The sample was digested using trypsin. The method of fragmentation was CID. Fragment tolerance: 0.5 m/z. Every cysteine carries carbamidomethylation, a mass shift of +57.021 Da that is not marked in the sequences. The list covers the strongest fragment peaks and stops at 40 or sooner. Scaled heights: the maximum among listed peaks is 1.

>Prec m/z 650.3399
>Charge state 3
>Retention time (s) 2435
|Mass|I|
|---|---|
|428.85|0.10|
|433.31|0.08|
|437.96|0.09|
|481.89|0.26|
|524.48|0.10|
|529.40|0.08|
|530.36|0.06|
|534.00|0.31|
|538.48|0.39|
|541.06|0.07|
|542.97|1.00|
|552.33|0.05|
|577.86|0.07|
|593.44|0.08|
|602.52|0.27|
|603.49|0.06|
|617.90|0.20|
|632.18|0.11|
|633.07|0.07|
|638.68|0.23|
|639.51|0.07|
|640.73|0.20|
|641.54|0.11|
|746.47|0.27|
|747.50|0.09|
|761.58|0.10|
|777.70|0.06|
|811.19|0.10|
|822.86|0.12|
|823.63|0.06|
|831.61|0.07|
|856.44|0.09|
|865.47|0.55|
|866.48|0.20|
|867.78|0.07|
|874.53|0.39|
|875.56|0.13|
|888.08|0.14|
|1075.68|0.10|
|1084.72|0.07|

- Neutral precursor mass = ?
  The m/z less the proton mass (1.00728), all multiplied by 3, is 1947.998 Da.

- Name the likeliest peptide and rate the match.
  SLHLTSPEPIQTDELLR, fairly confident, 90%

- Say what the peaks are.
  y6 at 746.47; y7 +Q at 874.53; y7 2+ at 437.96; y9 +PI at 1084.72; y9 2+ at 542.97; b5 at 552.33; b8 +SPE at 865.47; b9 2+ +P at 481.89; b10 +I at 1075.68; b10 2+ at 538.48; b11 2+ +Q at 602.52; b15 2+ at 831.61; b16 2+ +L at 888.08; y7-H2O at 856.44; y9-H2O 2+ at 534.00; b10-H2O 2+ at 529.40; b11-H2O 2+ at 593.44; b8 2+ or b4-H2O at 433.31; y6 isotope at 747.50; b8 isotope at 866.48; y7 isotope at 875.56

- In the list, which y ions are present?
  y6, y7 and y9.

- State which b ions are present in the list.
  b5, b8, b9, b10, b11, b15 and b16.

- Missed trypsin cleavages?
  The peptide contains none.

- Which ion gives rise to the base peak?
  m/z 542.97: y9 2+, the last 9 residues (PIQTDELLR), charge 2+.